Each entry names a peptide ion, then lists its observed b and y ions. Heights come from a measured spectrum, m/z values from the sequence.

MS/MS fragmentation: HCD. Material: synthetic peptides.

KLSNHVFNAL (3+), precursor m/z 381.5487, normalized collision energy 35
```
132.102 <88> [y1]
203.139 <10> [y2]
242.186 <6> [b2]
290.664 <53> [b5^2]
317.182 <4> [y3]
340.198 <46> [b6^2]
413.732 <17> [b7^2]
443.261 <7> [b4]
470.754 <15> [b8^2]
506.272 <4> [b9^2]
580.320 <100> [b5]
679.389 <23> [b6]
826.457 <7> [b7]
940.500 <2> [b8]
```

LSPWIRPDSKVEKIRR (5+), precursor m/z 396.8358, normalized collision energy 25
```
175.119 <7> [y1]
201.123 <28> [b2]
222.656 <1> [y3^2]
267.508 <1> [y6^3]
286.703 <9> [y4^2]
310.207 <1> [y7^3]
331.220 <1> [y2]
339.217 <74> [y8^3]
351.224 <5> [y5^2]
377.224 <5> [b6^2]
377.560 <2> [y9^3]
400.759 <25> [y6^2]
409.910 <2> [y10^3]
444.304 <1> [y3]
461.944 <7> [y11^3]
464.806 <2> [y7^2]
499.639 <53> [y12^3]
508.322 <6> [y8^2]
512.956 <1> [b13^3]
550.651 <1> [b14^3]
561.665 <100> [y13^3]
565.836 <1> [y9^2]
594.016 <8> [y14^3]
614.362 <4> [y10^2]
701.442 <1> [y5]
```

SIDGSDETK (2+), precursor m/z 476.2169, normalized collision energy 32
```
147.113 <14> [y1]
201.123 <23> [b2]
248.160 <14> [y2]
316.150 <2> [b3]
377.203 <4> [y3]
492.230 <4> [y4]
579.262 <4> [y5]
636.284 <23> [y6]
751.310 <100> [y7]
```

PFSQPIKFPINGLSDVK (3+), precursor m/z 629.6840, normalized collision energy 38
```
147.113 <69> [y1]
245.128 <94> [b2]
246.181 <100> [y2]
332.160 <39> [b3]
361.208 <12> [y3]
448.240 <30> [y4]
460.219 <54> [b4]
471.766 <14> [y9^2]
473.263 <5> [b8^2]
521.790 <4> [b9^2]
545.301 <5> [y10^2]
557.272 <17> [b5]
561.324 <7> [y5]
609.348 <9> [y11^2]
618.346 <30> [y6]
670.356 <14> [b6]
714.417 <10> [y13^2]
732.389 <56> [y7]
798.451 <9> [b7]
845.473 <19> [y8]
942.525 <99> [y9]
945.519 <6> [b8]
1089.594 <32> [y10]
1217.689 <14> [y11]
1427.826 <8> [y13]
```

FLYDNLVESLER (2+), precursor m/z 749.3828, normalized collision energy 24
```
175.119 <7> [y1]
261.160 <65> [b2]
304.162 <8> [y2]
417.246 <7> [y3]
424.223 <9> [b3]
480.261 <2> [y8^2]
504.278 <27> [y4]
539.250 <10> [b4]
619.307 <28> [y10^2]
633.320 <68> [y5]
653.293 <7> [b5]
675.849 <7> [y11^2]
732.389 <88> [y6]
766.377 <14> [b6]
845.473 <24> [y7]
865.445 <5> [b7]
959.516 <30> [y8]
994.488 <3> [b8]
1074.543 <52> [y9]
1081.520 <1> [b9]
1194.604 <1> [b10]
1237.606 <100> [y10]
1323.647 <1> [b11]
1350.690 <4> [y11]
```

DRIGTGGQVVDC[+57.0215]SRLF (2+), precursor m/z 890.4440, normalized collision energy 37
```
166.086 <19> [y1]
272.135 <18> [b2]
279.170 <10> [y2]
682.334 <100> [y5]
751.362 <38> [b14^2]
785.390 <17> [b8]
797.361 <22> [y6]
832.930 <93> [y15^2]
884.458 <17> [b9]
896.429 <23> [y7]
983.527 <32> [b10]
995.498 <16> [y8]
1098.554 <66> [b11]
1237.599 <19> [y11]
```

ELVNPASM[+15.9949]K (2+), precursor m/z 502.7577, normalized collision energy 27
```
147.113 <2> [y1]
243.134 <37> [b2]
275.139 <8> [y5^2]
294.148 <3> [y2]
332.160 <12> [y6^2]
342.202 <7> [b3]
381.180 <10> [y3]
381.694 <5> [y7^2]
438.236 <7> [y8^2]
452.217 <5> [y4]
456.245 <3> [b4]
549.270 <100> [y5]
553.298 <1> [b5]
624.335 <1> [b6]
663.313 <54> [y6]
762.381 <32> [y7]
875.466 <1> [y8]
```

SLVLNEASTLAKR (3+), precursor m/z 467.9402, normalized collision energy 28
```
175.119 <8> [y1]
201.123 <48> [b2]
244.171 <3> [y4^2]
300.192 <10> [b3]
303.214 <2> [y2]
373.730 <5> [y7^2]
374.251 <5> [y3]
438.251 <6> [y8^2]
487.335 <3> [y4]
495.272 <45> [y9^2]
551.814 <64> [y10^2]
601.349 <100> [y11^2]
657.891 <3> [y12^2]
675.415 <15> [y6]
746.452 <14> [y7]
875.495 <8> [y8]
989.537 <13> [y9]
```

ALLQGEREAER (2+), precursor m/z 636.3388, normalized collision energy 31
```
175.119 <100> [y1]
185.128 <53> [b2]
298.213 <18> [b3]
330.675 <23> [y5^2]
375.199 <25> [y3]
487.736 <16> [y8^2]
504.241 <14> [y4]
544.278 <24> [y9^2]
549.283 <6> [b10^2]
660.342 <8> [y5]
768.436 <6> [b7]
846.406 <5> [y7]
897.479 <17> [b8]
1097.559 <78> [b10]
```